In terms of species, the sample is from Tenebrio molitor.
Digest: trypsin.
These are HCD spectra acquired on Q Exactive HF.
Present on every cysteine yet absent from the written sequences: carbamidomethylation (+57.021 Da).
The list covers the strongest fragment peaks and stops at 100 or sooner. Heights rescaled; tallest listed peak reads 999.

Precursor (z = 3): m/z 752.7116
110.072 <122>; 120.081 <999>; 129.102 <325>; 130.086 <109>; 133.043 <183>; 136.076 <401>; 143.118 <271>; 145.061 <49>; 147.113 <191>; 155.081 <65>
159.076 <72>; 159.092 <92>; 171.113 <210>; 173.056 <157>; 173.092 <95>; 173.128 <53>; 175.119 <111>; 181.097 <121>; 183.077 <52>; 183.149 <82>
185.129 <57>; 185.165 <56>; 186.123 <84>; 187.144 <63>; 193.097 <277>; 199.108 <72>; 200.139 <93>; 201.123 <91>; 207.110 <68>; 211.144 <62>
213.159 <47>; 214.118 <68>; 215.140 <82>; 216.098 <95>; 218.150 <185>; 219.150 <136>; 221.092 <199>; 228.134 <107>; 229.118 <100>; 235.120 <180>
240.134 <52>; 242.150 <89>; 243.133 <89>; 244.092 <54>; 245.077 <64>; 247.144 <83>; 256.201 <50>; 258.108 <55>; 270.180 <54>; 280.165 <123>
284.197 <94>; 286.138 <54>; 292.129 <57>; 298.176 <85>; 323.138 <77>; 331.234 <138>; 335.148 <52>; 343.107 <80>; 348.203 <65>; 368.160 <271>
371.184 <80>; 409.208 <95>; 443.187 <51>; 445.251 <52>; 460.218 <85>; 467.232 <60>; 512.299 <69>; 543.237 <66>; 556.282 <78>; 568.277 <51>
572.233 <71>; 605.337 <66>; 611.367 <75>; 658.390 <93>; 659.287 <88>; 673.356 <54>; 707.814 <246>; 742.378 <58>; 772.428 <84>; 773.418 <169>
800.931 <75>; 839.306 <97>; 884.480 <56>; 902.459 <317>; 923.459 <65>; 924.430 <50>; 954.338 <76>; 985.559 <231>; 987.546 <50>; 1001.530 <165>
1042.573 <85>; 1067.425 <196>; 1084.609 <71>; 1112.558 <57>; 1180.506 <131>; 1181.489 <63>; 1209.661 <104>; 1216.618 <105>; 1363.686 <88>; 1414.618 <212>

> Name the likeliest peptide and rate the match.
GYFVEPTVFSQVEDNNVIAK - high, 99%

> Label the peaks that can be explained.
y1 at 147.113, y2 at 218.150, y3 at 331.234, y6 at 658.390, y7 at 773.418, y8 at 902.459, y9 at 1001.530, y11 at 1216.618, y12 at 1363.686, b2 at 221.092, b3 at 368.160, b4 at 467.232, y1-H2O at 129.102, y1-NH3 at 130.086, y2-H2O at 200.139, y2-NH3 at 201.123, y10-NH3 at 1112.558, a2 at 193.097, int PTV-H2O at 280.165, int VIA at 284.197, int PTV at 298.176, int DNNV at 443.187, immonium F at 120.081, immonium Y at 136.076

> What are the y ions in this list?
y1, y2, y3, y6, y7, y8, y9, y11 and y12.

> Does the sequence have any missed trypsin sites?
It has none.